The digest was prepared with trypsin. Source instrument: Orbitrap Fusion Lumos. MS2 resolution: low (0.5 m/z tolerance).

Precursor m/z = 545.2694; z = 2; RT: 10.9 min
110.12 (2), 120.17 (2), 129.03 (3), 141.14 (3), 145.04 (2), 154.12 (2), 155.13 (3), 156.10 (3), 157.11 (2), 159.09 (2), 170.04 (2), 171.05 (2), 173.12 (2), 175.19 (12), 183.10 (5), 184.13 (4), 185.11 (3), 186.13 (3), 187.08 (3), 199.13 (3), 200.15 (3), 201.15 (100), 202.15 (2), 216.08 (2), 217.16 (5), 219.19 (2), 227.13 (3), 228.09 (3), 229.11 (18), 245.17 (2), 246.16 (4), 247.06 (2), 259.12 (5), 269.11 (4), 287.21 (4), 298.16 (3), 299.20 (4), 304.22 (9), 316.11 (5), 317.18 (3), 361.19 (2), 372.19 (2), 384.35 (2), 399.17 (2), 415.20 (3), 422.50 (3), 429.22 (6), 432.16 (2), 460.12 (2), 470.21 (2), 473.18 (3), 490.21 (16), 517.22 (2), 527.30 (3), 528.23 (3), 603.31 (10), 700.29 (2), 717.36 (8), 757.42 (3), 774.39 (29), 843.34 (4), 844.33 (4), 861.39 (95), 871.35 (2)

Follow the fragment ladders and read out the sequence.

Precursor record: m/z 545.2694 | charge 2+ | neutral mass 1088.524 Da.

The y series is read from the C-terminus and starts from water plus a proton (19.018):
y1 175.19: +156.17 = R
y2 304.22: +129.03 = E
y3 490.21: +185.99 = W
y4 603.31: +113.10 = L/I
y5 717.36: +114.05 = N
y6 774.39: +57.03 = G
y7 861.39: +87.00 = S
Going from the last y ion to the whole peptide (MH+): 228.14 = tentatively D + L/I, or E + V, or M + P, or N + N, order unknown

b ions in order from the N-terminus, measured from a proton (1.007):
b2 229.11: +228.10 = tentatively D + L/I, or E + V, or M + P, or N + N, order unknown
b3 316.11: +87.00 = S

The steps fix {228.10}SGNLWER, where a mass stands for residues that they leave open. Any L could be I.

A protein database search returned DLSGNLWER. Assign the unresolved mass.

- DL: calculated 228.111, observed 228.10
Its calculated mass is 1088.525 Da, and the precursor gives 1088.524.

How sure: confident, 99%
Peak annotations: 201.15 = a2; 861.39 = y7; 774.39 = y6; 229.11 = b2; 490.21 = y3; 175.19 = y1; 603.31 = y4; 304.22 = y2; 717.36 = y5; 316.11 = b3; 843.34 = y7-H2O; 287.21 = y2-NH3; 298.16 = b3-H2O; 473.18 = y3-NH3; 757.42 = y6-NH3; 470.21 = b5-NH3; 700.29 = y5-NH3; 159.09 = immonium W